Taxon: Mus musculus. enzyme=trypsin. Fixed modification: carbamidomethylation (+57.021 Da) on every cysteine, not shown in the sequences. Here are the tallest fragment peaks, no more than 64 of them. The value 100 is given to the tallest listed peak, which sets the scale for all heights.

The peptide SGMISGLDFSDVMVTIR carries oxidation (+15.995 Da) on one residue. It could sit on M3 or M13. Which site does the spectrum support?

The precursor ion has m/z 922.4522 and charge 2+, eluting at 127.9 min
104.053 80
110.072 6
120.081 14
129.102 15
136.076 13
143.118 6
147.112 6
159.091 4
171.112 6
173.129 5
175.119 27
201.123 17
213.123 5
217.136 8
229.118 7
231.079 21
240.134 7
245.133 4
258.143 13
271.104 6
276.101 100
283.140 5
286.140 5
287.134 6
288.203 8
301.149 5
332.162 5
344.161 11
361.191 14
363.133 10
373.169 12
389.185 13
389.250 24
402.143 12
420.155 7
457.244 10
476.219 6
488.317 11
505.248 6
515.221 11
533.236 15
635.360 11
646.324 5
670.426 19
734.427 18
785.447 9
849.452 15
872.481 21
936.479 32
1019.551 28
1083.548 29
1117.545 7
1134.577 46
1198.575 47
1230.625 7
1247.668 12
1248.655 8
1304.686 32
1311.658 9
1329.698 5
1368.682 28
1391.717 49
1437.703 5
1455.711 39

Putting the modification on M13 matches b3 at 276.101, y10 at 1198.575 and y13 at 1455.711; putting it on M3 does not. Site = M13; peptide = SGMISGLDFSDVM[Oxidation]VTIR.

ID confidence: 0.99
Fragment ions: 276.101 (b3); 104.053 (immonium M); 1391.717 (y13-CH4SO); 1198.575 (y10); 1134.577 (y10-CH4SO); 1455.711 (y13); 936.479 (y8); 1304.686 (y12-CH4SO); 1083.548 (y9); 1019.551 (y9-CH4SO); 1368.682 (y12); 175.119 (y1); 389.250 (y3); 872.481 (y8-CH4SO); 670.426 (y6-CH4SO); 734.427 (y6); 201.123 (internal-IS); 849.452 (y7); 533.236 (b6); 361.191 (a4); 120.081 (immonium F); 258.143 (internal-ISG); 389.185 (b4); 373.169 (internal-SGLD); 1247.668 (y11-CH4SO); 635.360 (y5); 488.317 (y4); 1311.658 (y11); 785.447 (y7-CH4SO); 217.136 (internal-MI-CO); 288.203 (y2); 240.134 (internal-ISG-H2O); 229.118 (internal-LD); 476.219 (b5); 143.118 (internal-GL-CO); 171.112 (internal-GL); 1437.703 (y13-H2O); 173.129 (internal-IS-CO); 646.324 (b7); 332.162 (internal-MIS); 286.140 (internal-GLD); 245.133 (internal-MI)